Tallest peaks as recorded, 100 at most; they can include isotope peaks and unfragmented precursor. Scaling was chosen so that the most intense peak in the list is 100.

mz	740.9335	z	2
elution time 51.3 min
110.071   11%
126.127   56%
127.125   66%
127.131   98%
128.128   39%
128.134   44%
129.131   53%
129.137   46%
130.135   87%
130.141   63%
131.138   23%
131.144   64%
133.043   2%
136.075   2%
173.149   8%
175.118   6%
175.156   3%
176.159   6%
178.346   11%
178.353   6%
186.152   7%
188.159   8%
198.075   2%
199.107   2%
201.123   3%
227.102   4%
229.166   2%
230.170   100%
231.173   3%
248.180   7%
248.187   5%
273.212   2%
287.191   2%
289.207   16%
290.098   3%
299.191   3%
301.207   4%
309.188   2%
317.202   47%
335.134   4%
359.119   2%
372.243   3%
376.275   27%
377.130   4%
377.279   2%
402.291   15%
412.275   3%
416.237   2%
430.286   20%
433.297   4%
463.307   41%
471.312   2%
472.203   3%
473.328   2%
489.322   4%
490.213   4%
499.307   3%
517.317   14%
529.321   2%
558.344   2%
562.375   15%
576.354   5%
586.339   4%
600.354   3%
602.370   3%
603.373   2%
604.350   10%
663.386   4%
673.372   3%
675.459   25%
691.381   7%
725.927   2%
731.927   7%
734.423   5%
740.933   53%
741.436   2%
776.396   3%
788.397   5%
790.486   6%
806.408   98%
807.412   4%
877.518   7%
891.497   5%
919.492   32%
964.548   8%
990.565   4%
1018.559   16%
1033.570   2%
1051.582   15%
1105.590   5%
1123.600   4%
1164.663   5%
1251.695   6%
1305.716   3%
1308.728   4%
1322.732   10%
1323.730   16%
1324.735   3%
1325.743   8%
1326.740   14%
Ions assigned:
mz,ion
126.127,tag reporter
127.125,tag reporter
127.131,tag reporter
128.128,tag reporter
128.134,tag reporter
129.131,tag reporter
129.137,tag reporter
130.135,tag reporter
130.141,tag reporter
131.138,tag reporter
131.144,tag reporter
201.123,int(IS)
230.170,tag ion
231.173,tag ion M+1
289.207,a1
290.098,int(SSD)
317.202,b1
376.275,y1
377.130,int(SSSD)
377.279,y1 M+1
402.291,a2
412.275,b2-H2O
430.286,b2
463.307,y2
489.322,a3
499.307,b3-H2O
517.317,b3
562.375,y3
576.354,a4
586.339,b4-H2O
604.350,b4
663.386,a5
673.372,b5-H2O
675.459,y4
691.381,b5
731.927,precursor-H2O++
740.933,precursor++
741.436,precursor++ M+1
788.397,b6-H2O
790.486,y5
806.408,b6
807.412,b6 M+1
877.518,y6
891.497,a7
919.492,b7
964.548,y7
990.565,a8
1018.559,b8
1033.570,y8-H2O
1051.582,y8
1105.590,b9
1164.663,y9
Candidate sequences:
1) [TMT6plex]-SISSSDLVSK[TMT6plex]	99%
Modifications: a TMT 6/10/11-plex tag on the N-terminus and a TMT 6/10/11-plex tag on K10
Share of listed intensity explained: 85%
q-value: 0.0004
Measured neutral mass: 1479.852 Da
Order taken from the database: none

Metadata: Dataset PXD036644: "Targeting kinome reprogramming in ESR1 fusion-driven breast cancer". The study covers Homo sapiens and Mus musculus. Sample details: material: patient-derived xenograft tumor; clinical group: ER-positive breast cancer; fraction: 04. The peptides come from proteins digested with trypsin. Instrument used: LTQ Orbitrap. Fragmentation used: HCD.